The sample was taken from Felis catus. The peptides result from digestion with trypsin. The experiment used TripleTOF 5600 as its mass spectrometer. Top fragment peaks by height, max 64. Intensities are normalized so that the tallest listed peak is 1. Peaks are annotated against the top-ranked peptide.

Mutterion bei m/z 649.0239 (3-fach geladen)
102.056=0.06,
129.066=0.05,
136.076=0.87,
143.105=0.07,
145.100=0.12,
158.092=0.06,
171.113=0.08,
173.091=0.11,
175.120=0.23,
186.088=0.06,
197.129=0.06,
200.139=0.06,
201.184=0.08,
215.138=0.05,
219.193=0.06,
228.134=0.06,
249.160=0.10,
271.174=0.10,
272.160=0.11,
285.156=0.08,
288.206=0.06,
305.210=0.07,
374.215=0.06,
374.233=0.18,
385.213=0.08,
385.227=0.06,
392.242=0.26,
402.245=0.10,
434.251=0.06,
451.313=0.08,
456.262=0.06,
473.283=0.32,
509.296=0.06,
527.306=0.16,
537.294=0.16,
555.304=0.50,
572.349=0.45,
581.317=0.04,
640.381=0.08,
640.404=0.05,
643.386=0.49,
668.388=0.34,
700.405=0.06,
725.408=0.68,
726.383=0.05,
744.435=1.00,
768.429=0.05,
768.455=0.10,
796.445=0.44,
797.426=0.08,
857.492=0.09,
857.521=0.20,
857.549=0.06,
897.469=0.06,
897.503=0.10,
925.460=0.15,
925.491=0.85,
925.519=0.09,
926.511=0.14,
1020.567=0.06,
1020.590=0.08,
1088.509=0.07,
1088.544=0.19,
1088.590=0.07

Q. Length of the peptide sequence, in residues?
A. A total of 15 residues.

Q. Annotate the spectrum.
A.
102.06,imm. E
129.07,int GA
136.08,imm. Y
158.09,y1-NH3
171.11,int LG
173.09,int TA
175.12,y1
186.09,int AN
197.13,int IT-H2O
200.14,int NL-CO
215.14,int IT
228.13,int NL
271.17,y2-NH3
272.16,int TAV
285.16,int VAN
288.21,y2
305.21,whole tag
385.21,y3-NH3
392.24,b1
402.25,y3
456.26,y4-NH3
473.28,y4
527.31,a2
537.29,b2-H2O
555.30,b2
572.35,y5
640.40,a3
643.39,y6
668.39,b3
725.41,b4
744.44,y7
768.43,y14-H2O++
768.46,a5
796.45,b5
857.52,y8
925.49,b6
1020.59,y9
1088.54,b7

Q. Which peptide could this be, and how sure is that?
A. (itraq8)-SYLGAEYITAVANLR (prob. 99%)

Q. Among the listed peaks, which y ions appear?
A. y1, y2, y3, y4, y5, y6, y7, y8 and y9.

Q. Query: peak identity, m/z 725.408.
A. The identity of the m/z 725.408 peak is b4: the first 4 residues (SYLG), charge 1+.

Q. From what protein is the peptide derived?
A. Serotransferrin (TF, A0ABI7XZV6), residues 678 to 692.

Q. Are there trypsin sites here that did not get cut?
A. No site was missed.